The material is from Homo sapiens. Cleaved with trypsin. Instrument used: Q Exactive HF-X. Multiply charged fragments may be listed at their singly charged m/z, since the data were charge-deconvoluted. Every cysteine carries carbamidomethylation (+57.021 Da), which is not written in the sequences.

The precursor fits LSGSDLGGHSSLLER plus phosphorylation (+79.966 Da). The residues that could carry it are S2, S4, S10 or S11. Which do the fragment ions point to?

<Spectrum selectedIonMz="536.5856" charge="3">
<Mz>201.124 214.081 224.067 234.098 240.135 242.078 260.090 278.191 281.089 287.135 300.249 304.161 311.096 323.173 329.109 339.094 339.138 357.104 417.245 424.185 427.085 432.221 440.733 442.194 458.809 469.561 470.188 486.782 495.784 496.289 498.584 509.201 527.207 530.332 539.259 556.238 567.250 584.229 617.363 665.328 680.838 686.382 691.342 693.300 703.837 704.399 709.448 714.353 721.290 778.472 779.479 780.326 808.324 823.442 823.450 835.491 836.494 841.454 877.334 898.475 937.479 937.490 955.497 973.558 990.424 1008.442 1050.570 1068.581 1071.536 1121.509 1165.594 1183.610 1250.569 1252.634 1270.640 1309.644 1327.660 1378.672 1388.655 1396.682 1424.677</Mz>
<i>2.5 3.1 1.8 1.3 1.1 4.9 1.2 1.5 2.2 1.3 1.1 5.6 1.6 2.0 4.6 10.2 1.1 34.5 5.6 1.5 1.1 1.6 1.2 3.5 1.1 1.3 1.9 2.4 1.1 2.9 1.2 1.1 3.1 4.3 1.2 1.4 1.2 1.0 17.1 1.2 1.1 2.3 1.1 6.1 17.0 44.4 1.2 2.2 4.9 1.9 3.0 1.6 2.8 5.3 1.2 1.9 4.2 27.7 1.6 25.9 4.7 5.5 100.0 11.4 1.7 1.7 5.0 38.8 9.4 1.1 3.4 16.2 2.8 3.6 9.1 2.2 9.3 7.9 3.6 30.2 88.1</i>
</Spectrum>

The fragment evidence, b2 at 281.089, y12 at 1270.640 and y13 at 1327.660, agrees with S2 but not with S4. Looking at y6 at 704.399, y9 at 955.497 and y10 at 1068.581, the match is with S2, not with S10. Putting the modification on S2 matches y6 at 704.399, y9 at 955.497 and y10 at 1068.581; putting it on S11 does not. The modification is placed on S2, which gives LS(+79.97)GSDLGGHSSLLER.

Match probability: 95%
Peak assignments: 201.124 -> internal-SL, 240.135 -> b3-H3PO4, 242.078 -> internal-GSD-H2O, 260.090 -> internal-GSD, 281.089 -> b2, 287.135 -> y2-NH3, 304.161 -> y2, 417.245 -> y3, 427.085 -> internal-S(+79.97)GSD, 440.733 -> y8-H2O++, 442.194 -> b5-H3PO4, 530.332 -> y4, 617.363 -> y5, 686.382 -> y6-H2O, 704.399 -> y6, 823.442 -> y7-H2O, 841.454 -> y7, 898.475 -> y8, 937.490 -> y9-H2O, 955.497 -> y9, 1050.570 -> y10-H2O, 1068.581 -> y10, 1165.594 -> y11-H2O, 1183.610 -> y11, 1252.634 -> y12-H2O, 1270.640 -> y12, 1309.644 -> y13-H2O, 1327.660 -> y13, 1396.682 -> y14-H3PO4